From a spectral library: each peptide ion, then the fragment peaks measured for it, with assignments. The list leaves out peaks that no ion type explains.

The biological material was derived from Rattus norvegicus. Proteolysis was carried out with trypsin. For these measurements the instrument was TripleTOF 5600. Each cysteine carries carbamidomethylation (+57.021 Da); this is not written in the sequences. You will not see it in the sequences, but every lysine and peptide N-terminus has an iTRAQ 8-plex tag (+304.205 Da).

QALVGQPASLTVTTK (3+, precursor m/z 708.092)
433.269 628 b1
451.311 666 y1
476.317 273 a2
504.302 558 b2
552.366 373 y2
589.394 257 a3
617.393 818 b3
653.402 553 y3
716.457 598 b4
773.484 297 b5
873.538 201 a6
901.539 999 b6
Confidence: 99%